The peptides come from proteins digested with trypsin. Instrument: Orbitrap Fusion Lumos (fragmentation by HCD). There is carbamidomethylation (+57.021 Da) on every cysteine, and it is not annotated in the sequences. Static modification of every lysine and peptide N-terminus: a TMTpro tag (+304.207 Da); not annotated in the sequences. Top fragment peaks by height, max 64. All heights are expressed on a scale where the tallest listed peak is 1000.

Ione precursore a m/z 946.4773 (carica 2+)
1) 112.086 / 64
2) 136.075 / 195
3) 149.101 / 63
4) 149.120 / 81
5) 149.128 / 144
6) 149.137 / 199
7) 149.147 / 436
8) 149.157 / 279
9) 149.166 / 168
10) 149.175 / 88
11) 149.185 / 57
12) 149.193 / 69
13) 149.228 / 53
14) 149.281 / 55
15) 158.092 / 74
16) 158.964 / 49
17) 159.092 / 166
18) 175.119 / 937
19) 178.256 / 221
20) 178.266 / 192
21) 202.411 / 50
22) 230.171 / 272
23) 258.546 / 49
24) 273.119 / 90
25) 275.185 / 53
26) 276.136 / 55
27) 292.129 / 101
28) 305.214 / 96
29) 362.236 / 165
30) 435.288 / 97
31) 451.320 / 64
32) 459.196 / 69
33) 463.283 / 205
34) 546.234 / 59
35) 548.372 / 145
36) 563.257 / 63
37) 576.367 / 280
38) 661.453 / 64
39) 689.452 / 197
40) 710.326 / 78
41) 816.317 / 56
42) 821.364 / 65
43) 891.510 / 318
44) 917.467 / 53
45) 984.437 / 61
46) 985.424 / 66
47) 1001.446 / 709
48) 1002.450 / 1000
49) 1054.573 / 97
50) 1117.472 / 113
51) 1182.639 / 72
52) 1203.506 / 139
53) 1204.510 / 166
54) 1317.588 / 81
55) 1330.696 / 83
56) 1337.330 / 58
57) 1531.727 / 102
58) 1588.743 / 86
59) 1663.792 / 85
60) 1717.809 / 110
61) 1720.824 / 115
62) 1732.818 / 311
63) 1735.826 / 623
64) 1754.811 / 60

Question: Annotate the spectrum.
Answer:
| m/z | ion |
|---|---|
| 175.12 | y1 |
| 563.26 | y4 |
| 710.33 | y5 |
| 1001.45 | y7 |
| 1203.51 | y9 |
| 362.24 | b1 |
| 463.28 | b2 |
| 576.37 | b3 |
| 689.45 | b4 |
| 891.51 | b6 |
| 1054.57 | b7 |
| 1182.64 | b8 |
| 158.09 | y1-NH3 |
| 273.12 | y2-NH3 |
| 459.20 | y3-NH3 |
| 546.23 | y4-NH3 |
| 821.36 | y6-NH3 |
| 435.29 | a2 |
| 548.37 | a3 |
| 661.45 | a4 |
| 276.14 | int QF |
| 292.13 | int YQ |
| 112.09 | R-NH3 immonium |
| 136.08 | Y immonium |
| 159.09 | W immonium |
| 305.21 | tag ion |
| 1204.51 | y9 iso1 |

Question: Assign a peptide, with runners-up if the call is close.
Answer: GTLLSDYQFSWDR
Conf.: almost certain, 99%